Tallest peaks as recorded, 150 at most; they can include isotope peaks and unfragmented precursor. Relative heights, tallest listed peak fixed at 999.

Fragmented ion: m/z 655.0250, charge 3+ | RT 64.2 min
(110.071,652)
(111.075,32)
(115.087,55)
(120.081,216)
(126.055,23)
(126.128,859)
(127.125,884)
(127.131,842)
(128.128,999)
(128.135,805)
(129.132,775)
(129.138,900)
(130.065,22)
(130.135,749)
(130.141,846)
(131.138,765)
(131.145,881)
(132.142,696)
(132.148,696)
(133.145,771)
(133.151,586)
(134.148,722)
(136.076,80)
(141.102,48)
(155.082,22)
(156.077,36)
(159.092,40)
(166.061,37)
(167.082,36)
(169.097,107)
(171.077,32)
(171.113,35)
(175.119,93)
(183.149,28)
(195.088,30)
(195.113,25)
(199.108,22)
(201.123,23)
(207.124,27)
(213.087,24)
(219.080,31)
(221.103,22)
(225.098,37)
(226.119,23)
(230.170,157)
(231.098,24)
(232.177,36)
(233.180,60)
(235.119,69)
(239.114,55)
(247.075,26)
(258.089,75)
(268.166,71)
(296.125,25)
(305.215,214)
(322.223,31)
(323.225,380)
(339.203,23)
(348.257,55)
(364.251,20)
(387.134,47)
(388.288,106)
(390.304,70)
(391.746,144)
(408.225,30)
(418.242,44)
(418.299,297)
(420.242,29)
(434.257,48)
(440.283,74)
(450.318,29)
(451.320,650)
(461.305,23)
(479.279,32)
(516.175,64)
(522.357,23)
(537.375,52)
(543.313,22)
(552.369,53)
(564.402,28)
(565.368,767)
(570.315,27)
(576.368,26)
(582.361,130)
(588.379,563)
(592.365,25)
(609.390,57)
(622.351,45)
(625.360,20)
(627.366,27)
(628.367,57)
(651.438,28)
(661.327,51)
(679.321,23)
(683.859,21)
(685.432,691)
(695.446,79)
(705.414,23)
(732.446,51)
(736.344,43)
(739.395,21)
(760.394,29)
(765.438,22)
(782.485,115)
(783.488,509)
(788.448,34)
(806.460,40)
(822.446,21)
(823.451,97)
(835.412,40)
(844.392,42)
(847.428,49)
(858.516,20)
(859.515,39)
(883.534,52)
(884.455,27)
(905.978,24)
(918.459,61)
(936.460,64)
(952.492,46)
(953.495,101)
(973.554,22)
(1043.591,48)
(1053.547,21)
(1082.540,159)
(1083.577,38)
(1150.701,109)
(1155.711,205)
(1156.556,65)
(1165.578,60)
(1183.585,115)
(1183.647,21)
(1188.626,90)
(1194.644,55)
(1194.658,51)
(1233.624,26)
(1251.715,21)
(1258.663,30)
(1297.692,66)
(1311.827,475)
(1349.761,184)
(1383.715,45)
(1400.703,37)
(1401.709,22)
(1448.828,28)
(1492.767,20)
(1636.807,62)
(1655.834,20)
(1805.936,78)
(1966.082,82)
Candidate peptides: {"[TMTpro]-LFPC[Carbamidomethyl]EETPPHK[TMTpro]": 0.99}
Theoretical neutral mass: 1962.0530 Da
Precursor error: +0.1 ppm
Intensity explained: 72%
Bonds covered: 8 of 10
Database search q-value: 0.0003
Neutral mass: 1962.053 Da
Identified fragments:
Imm-H 110.071
Imm-H iso1 111.075
Imm-F 120.081
tag reporter 126.128
tag reporter 127.125
tag reporter 127.131
tag reporter 128.128
tag reporter 128.135
tag reporter 129.132
tag reporter 129.138
tag reporter 130.135
tag reporter 130.141
tag reporter 131.138
tag reporter 131.145
tag reporter 132.142
tag reporter 132.148
tag reporter 133.145
tag reporter 133.151
tag reporter 134.148
tag ion 305.215
int. PC[Carbamidomethyl]E 387.134
a1 390.304
y4 2+ 391.746
b1 418.299
y1 451.320
int. PC[Carbamidomethyl]EE 516.175
a2 537.375
b2 565.368
y2 588.379
y3 685.432
y4 782.485
b4 822.446
y5 883.534

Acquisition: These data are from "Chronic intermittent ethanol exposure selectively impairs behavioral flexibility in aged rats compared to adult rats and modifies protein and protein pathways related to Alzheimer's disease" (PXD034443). Sample from Rattus norvegicus. Conditions of this sample: material: hippocampus; time: young adult (8 weeks old at start); tmt mix: ethanol gavage and water gavage rats; fraction: 6. Digestion of the proteins employed trypsin. The spectra were recorded on Q Exactive HF.